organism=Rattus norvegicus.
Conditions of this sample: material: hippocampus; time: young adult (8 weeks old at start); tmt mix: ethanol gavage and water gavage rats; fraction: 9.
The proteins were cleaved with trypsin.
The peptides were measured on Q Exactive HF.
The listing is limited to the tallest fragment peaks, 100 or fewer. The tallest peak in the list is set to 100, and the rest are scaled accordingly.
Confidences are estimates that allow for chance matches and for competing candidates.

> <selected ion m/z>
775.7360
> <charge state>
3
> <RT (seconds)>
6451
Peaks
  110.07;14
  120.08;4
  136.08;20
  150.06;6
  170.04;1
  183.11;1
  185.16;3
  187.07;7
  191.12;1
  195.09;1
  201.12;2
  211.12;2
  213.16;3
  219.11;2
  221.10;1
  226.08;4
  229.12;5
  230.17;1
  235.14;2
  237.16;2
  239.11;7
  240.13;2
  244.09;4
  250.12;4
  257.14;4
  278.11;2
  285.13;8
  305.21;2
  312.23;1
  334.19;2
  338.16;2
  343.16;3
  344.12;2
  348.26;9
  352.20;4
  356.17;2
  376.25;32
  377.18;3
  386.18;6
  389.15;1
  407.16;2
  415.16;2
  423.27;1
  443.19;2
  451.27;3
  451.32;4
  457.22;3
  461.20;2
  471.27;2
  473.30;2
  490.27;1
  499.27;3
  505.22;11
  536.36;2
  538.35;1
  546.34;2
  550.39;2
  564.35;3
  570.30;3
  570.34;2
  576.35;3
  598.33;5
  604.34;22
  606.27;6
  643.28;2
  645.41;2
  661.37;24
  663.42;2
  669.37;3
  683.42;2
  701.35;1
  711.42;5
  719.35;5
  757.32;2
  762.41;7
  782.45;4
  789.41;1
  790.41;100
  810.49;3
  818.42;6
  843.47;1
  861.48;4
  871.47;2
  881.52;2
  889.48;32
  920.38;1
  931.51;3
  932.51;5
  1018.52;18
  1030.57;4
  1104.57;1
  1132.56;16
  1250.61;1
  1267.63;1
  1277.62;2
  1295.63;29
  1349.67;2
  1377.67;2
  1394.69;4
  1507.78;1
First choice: [+304.2071]-APMGEVENYVIVLTHFAM
How sure: 0.99
Modifications: a TMTpro tag on the N-terminus; Formula: C100[13C]7H166N22[15N]2O29S2; Calculated mass: 2324.1870 Da; Error: -0.3 ppm; Intensity explained: 85%; Organism: Rattus norvegicus; Measured neutral mass: 2324.186 Da; Cleavage: one end was not made by the enzyme
Annotation:
150.06 y1
221.10 y2
505.22 y4
606.27 y5
719.35 y6
818.42 y7
931.51 y8
1030.57 y9
376.25 b1
473.30 b2
604.34 b3
661.37 b4
790.41 b5
889.48 b6
1018.52 b7
1132.56 b8
1295.63 b9
1394.69 b10
1507.78 b11
701.35 y6-H2O
871.47 b6-H2O
1277.62 b9-H2O
1377.67 b10-NH3
348.26 a1
576.35 a3
762.41 a5
861.48 a6
1104.57 a8
1267.63 a9
185.16 internal VI-CO
187.07 internal GE
191.12 internal FA-CO
201.12 internal EV-CO
211.12 internal TH-CO
213.16 internal VI
219.11 internal FA
226.08 internal EN-H2O
229.12 internal EV
239.11 internal TH
244.09 internal EN
250.12 internal NY-CO
257.14 internal HF-CO
278.11 internal NY
285.13 internal HF
312.23 internal VIV
334.19 internal LTH-H2O
343.16 internal VEN
352.20 internal LTH
356.17 internal HFA
377.18 internal NYV
386.18 internal THF
389.15 internal ENY-H2O
407.16 internal ENY
415.16 internal PMGE
451.27 internal VLTH
457.22 internal THFA
490.27 internal NYVI
499.27 internal LTHF
643.28 internal PMGEVE
110.07 immonium H
120.08 immonium F
136.08 immonium Y
305.21 whole tag